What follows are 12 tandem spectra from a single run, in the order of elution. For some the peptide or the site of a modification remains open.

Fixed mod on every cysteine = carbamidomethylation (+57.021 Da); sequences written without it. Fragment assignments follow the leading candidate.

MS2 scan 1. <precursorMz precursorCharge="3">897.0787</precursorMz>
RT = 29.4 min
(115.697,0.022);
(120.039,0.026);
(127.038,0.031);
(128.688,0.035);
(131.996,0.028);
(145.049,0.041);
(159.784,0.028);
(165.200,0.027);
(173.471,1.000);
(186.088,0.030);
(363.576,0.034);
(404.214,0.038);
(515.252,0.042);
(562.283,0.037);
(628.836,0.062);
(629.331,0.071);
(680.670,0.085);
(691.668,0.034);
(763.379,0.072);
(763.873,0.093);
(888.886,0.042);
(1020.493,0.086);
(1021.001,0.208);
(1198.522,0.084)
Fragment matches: none
ID: no reliable match

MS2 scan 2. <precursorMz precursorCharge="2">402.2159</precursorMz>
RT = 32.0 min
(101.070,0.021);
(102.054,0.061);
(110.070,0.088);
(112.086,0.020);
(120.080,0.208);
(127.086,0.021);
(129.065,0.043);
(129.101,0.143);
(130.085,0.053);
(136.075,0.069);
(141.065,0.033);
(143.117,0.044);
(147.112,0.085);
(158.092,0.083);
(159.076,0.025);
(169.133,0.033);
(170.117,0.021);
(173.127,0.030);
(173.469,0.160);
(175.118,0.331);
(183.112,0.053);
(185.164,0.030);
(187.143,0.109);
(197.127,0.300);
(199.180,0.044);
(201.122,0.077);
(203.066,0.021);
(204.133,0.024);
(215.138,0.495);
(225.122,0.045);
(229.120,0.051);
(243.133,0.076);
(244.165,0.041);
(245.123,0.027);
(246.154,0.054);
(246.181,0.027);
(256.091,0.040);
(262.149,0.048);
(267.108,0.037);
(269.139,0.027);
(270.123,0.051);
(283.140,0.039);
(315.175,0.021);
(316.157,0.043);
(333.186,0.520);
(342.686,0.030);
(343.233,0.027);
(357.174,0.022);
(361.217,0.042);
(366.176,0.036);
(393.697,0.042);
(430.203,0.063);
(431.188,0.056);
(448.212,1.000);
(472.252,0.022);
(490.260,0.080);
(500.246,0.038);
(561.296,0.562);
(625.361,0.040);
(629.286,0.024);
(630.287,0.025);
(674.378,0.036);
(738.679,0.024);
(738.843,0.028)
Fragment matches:
| m/z | ion |
|---|---|
| 102.054 | a1 |
| 112.086 | imm(R-NH3) |
| 141.065 | int. SA-H2O |
| 158.092 | y1-NH3 |
| 159.076 | int. SA |
| 175.118 | y1 |
| 203.066 | int. DS |
| 215.138 | a2 |
| 225.122 | b2-H2O |
| 243.133 | b2 |
| 246.154 | y2 |
| 315.175 | y3-H2O |
| 316.157 | y3-NH3 |
| 333.186 | y3 |
| 393.697 | precursor-NH3^2 |
| 430.203 | y4-H2O |
| 431.188 | y4-NH3 |
| 448.212 | y4 |
| 561.296 | y5 |
| 674.378 | y6 |
ID: ELIDSAR
Reliability: 98%
Theoretical neutral mass: 802.4185 Da

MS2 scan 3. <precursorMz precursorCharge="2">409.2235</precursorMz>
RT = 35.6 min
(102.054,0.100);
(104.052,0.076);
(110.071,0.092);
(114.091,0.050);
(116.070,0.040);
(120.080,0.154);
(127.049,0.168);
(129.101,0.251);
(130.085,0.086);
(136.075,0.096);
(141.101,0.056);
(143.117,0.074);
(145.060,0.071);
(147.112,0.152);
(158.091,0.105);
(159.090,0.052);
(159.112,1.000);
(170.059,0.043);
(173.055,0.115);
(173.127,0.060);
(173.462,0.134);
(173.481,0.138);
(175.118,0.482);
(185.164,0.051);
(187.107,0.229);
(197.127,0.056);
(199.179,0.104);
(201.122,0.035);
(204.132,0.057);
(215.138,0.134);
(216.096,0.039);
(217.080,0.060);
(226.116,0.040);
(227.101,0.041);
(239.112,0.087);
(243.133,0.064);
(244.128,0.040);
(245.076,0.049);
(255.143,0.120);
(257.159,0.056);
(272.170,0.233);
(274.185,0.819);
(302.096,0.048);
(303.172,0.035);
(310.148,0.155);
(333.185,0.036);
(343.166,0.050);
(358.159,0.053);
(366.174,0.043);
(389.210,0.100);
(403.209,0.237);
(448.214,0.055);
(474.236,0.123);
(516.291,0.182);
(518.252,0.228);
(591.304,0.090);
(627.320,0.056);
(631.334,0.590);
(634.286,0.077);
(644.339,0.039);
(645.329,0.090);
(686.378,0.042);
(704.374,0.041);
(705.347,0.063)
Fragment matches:
| m/z | ion |
|---|---|
| 102.054 | imm(E) |
| 158.091 | y1-NH3 |
| 159.112 | a2 |
| 175.118 | y1 |
| 187.107 | b2 |
| 215.138 | int. IE-CO |
| 217.080 | int. ED-CO |
| 243.133 | int. IE |
| 245.076 | int. ED |
| 257.159 | y2-NH3 |
| 274.185 | y2 |
| 358.159 | int. IED |
| 389.210 | y3 |
| 518.252 | y4 |
| 631.334 | y5 |
ID: SVIEDVR
Reliability: 90%
Theoretical neutral mass: 816.4341 Da

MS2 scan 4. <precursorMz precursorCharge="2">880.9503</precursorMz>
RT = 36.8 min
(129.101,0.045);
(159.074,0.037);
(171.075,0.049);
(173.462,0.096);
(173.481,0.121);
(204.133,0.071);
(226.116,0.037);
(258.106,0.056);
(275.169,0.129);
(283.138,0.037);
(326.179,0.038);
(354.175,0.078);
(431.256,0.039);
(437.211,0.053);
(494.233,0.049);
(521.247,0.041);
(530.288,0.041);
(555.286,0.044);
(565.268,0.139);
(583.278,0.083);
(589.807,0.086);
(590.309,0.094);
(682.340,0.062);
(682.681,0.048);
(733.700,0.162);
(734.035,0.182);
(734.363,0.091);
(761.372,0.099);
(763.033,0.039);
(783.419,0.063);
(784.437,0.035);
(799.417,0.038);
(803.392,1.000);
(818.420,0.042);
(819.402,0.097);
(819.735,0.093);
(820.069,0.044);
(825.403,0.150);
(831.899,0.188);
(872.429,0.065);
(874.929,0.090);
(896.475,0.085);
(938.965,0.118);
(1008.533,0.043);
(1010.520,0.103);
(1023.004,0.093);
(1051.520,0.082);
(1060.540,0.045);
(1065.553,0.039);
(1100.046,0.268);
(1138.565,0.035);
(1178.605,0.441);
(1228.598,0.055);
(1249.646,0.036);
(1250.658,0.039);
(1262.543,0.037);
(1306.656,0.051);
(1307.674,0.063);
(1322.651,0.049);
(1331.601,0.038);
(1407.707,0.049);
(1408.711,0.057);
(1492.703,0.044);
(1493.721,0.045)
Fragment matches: none
ID: not identified

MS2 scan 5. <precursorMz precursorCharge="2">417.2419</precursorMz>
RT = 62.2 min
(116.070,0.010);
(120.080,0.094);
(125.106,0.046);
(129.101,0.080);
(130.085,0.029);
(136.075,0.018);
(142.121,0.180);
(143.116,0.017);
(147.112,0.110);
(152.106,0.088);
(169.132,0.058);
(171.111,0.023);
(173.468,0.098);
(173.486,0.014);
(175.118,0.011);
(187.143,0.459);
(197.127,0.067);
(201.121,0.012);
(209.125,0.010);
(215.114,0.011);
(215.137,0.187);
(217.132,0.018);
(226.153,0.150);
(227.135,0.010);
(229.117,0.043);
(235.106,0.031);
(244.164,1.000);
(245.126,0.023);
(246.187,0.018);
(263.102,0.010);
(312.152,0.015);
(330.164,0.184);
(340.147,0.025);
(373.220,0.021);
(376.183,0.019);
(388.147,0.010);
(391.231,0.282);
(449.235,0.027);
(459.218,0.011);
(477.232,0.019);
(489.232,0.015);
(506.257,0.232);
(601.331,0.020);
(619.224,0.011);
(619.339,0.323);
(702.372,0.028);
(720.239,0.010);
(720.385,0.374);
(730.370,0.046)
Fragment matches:
| m/z | ion |
|---|---|
| 120.080 | imm(F) |
| 129.101 | y1-H2O |
| 130.085 | y1-NH3 |
| 147.112 | y1 |
| 187.143 | a2 |
| 197.127 | b2-H2O |
| 201.121 | int. ID-CO |
| 215.137 | b2 |
| 217.132 | int. FP-CO |
| 226.153 | y2-H2O |
| 227.135 | y2-NH3 |
| 229.117 | int. ID |
| 235.106 | int. DF-CO |
| 244.164 | y2 |
| 245.126 | int. FP |
| 263.102 | int. DF |
| 312.152 | int. TID-H2O |
| 330.164 | int. TID |
| 373.220 | y3-H2O |
| 376.183 | int. IDF |
| 391.231 | y3 |
| 477.232 | int. TIDF |
| 489.232 | y4-NH3 |
| 506.257 | y4 |
| 601.331 | y5-H2O |
| 619.339 | y5 |
| 702.372 | y6-H2O |
| 720.385 | y6 |
ID: LTIDFPK
Reliability: 98%
Theoretical neutral mass: 832.4695 Da
Organism: Labeo rohita

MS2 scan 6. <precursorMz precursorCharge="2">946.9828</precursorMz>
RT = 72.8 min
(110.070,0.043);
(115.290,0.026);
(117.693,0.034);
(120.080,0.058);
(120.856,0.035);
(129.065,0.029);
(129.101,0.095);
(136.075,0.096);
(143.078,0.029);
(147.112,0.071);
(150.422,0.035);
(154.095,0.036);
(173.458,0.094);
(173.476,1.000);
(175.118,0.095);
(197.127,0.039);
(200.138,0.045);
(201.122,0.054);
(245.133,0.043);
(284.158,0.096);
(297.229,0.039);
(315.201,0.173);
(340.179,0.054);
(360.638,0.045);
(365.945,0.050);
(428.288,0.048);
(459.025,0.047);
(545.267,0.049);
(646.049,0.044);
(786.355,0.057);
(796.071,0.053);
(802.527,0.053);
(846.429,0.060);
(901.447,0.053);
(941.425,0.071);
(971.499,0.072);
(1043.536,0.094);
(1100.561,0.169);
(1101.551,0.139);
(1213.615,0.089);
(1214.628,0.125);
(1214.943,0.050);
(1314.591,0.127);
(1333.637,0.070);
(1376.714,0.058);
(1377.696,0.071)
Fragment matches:
| m/z | ion |
|---|---|
| 129.101 | y1-H2O |
| 136.075 | imm(Y) |
| 147.112 | y1 |
| 200.138 | y2-H2O |
| 201.122 | y2-NH3 |
| 284.158 | b3-H2O |
| 315.201 | y3 |
| 428.288 | y4 |
| 846.429 | b8-H2O |
| 901.447 | y8 |
| 1100.561 | y10 |
| 1376.714 | y12 |
ID: TSLSQYLAQSQEELPAK
Reliability: 90%
Theoretical neutral mass: 1891.9527 Da
Organism: Labeo rohita

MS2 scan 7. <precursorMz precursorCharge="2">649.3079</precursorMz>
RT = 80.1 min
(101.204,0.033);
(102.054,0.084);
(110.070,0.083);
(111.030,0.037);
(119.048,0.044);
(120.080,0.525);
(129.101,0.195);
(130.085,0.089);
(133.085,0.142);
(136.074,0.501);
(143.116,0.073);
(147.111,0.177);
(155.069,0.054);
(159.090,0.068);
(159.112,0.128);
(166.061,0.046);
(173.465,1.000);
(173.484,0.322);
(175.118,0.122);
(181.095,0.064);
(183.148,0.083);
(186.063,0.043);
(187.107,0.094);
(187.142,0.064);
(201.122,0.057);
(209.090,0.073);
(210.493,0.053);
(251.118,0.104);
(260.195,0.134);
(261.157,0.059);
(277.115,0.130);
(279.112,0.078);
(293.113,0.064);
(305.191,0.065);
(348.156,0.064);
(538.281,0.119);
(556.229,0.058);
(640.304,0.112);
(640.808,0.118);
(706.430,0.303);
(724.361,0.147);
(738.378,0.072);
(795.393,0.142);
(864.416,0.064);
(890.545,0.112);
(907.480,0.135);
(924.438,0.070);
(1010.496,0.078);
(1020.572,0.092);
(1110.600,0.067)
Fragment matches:
| m/z | ion |
|---|---|
| 102.054 | a1 |
| 120.080 | imm(F) |
| 129.101 | y1-H2O |
| 130.085 | y1-NH3 |
| 136.074 | imm(Y) |
| 147.111 | y1 |
| 159.090 | imm(W) |
| 209.090 | b2-H2O |
| 260.195 | y2 |
| 538.281 | y4 |
| 556.229 | b5-H2O |
| 640.304 | precursor-H2O^2 |
| 640.808 | precursor-H2O^2 M+1 |
| 724.361 | y5 |
| 795.393 | y6 |
| 924.438 | y7 |
ID: EPFEAWYDLK
Reliability: 98%
Theoretical neutral mass: 1296.6027 Da
Organism: Labeo rohita

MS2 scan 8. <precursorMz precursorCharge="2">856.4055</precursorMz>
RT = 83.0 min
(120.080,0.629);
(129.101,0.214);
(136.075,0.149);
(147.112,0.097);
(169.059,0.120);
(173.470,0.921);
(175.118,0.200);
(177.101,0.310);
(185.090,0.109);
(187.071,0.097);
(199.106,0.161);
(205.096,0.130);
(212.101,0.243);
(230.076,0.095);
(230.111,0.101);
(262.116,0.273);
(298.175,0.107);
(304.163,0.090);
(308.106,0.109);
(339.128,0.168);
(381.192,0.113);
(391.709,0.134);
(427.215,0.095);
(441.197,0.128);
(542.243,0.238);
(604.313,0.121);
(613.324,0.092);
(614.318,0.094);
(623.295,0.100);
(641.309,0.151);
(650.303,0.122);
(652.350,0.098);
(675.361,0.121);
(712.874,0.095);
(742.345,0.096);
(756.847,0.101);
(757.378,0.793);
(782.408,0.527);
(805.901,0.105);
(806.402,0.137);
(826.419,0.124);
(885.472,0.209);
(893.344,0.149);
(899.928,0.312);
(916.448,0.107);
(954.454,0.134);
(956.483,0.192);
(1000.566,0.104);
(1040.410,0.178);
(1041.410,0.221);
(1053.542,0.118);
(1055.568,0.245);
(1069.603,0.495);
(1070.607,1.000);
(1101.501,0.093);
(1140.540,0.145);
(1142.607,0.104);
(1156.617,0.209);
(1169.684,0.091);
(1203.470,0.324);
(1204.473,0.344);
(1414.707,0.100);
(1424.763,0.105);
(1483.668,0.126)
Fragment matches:
| m/z | ion |
|---|---|
| 120.080 | imm(F) |
| 129.101 | y1-H2O |
| 147.112 | y1 |
| 212.101 | b2-H2O |
| 230.111 | b2 |
| 954.454 | y8 |
| 1053.542 | y9 |
| 1140.540 | y10 |
ID: QTPNMSVEELMAFSK
Reliability: 65%
Looks chimeric with: TPVEDVPLAIAPFQGR, 2+, precursor 855.47. Ions: y1 175.118, b2 199.106, b3 298.175, b4 427.215, b5 542.243, y5 604.313, b6 641.309, y10 1069.603

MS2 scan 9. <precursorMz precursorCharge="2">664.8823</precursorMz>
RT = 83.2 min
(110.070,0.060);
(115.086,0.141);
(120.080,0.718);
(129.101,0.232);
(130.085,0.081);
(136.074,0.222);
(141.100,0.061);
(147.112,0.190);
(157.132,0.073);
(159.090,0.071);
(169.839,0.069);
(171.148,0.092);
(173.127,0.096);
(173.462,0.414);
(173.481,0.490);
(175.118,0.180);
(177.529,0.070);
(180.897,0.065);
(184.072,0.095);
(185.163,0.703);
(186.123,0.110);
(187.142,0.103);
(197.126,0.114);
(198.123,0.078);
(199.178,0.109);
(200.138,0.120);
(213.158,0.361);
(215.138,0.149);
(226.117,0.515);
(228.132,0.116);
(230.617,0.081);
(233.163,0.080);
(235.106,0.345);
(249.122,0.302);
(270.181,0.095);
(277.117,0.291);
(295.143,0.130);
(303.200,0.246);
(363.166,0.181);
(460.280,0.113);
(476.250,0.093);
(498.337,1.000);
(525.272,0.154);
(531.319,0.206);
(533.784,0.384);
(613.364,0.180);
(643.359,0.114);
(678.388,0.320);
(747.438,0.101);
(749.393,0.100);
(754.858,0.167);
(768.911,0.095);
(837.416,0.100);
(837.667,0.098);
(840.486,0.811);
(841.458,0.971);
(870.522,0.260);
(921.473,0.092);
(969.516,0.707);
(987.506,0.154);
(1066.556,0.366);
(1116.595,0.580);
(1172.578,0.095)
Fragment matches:
| m/z | ion |
|---|---|
| 120.080 | imm(F) |
| 175.118 | y1 |
| 185.163 | a2 |
| 213.158 | b2 |
| 228.132 | int. GGI |
| 498.337 | y4 |
| 613.364 | y5 |
| 840.486 | y8 |
| 1116.595 | y10 |
ID: VIFEGGIDPLLR
Reliability: 85%
Theoretical neutral mass: 1327.7500 Da

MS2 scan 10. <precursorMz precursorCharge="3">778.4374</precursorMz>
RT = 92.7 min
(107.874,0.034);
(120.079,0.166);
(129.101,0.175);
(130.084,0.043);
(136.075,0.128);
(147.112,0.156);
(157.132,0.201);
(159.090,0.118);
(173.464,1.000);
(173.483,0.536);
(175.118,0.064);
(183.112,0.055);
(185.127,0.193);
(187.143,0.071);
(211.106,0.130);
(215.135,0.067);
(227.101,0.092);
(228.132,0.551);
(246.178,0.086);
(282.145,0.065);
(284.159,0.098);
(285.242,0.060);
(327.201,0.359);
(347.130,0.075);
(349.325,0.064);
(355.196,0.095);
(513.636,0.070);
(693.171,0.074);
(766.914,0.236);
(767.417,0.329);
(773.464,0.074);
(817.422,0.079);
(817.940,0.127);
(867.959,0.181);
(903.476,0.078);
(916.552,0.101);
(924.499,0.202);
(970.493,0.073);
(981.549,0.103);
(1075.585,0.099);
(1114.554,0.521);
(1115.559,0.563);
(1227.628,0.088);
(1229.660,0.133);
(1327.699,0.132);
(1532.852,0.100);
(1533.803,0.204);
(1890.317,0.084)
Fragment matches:
| m/z | ion |
|---|---|
| 129.101 | y1-H2O |
| 130.084 | y1-NH3 |
| 136.075 | imm(Y) |
| 147.112 | y1 |
| 157.132 | a2 |
| 159.090 | imm(W) |
| 185.127 | b2 |
| 246.178 | y2 |
| 355.196 | b4-H2O |
| 766.914 | y12^2 |
| 767.417 | y12^2 M+1 |
| 867.959 | y14^2 |
| 924.499 | y15^2 |
ID: IASTILTTPELYKEWLVEVK
Reliability: 90%
Theoretical neutral mass: 2332.2930 Da

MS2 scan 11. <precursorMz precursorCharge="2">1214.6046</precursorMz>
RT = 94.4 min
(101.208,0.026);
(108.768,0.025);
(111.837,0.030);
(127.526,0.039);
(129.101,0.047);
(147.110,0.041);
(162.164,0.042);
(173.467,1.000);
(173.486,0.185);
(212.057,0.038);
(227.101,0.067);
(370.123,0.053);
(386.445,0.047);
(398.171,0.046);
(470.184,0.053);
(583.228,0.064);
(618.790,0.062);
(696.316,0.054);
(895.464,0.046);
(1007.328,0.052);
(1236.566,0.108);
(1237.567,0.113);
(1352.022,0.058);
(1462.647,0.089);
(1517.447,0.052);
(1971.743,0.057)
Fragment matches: none
ID: unknown

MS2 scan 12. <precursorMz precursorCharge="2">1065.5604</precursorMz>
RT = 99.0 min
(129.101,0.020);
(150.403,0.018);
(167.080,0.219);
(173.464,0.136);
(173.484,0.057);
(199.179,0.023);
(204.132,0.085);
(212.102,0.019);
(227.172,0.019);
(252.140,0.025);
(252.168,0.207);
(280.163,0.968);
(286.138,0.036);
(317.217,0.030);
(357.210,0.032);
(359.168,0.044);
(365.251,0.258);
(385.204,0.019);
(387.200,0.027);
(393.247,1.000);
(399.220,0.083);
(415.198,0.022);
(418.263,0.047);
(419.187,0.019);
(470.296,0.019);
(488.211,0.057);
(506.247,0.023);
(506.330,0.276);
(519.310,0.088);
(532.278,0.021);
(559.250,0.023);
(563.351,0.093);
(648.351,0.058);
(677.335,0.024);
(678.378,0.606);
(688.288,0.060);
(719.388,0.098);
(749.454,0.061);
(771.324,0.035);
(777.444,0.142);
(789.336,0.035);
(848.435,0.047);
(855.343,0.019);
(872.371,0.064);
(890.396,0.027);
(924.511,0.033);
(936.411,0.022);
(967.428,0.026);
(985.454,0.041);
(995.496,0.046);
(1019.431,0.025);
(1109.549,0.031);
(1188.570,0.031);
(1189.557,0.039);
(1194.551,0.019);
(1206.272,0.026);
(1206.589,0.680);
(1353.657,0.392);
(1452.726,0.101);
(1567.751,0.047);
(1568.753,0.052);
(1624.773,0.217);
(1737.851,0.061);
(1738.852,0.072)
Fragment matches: none
ID: none found

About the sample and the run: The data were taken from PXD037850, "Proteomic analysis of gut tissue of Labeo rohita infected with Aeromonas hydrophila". Species: Labeo rohita. SDS lysis, FASP trypsin digestion, C18 tip cleanup; 1 ug peptides on Easy-nLC 1200 with Orbitrap Fusion, 120 min gradient, DDA, label-free quantification. The sample: material: intestine tissue; treatment: vehicle (PBS injection); time: 48 hours post infection. Protease: trypsin. Instrument: Orbitrap Fusion; fragmentation: HCD.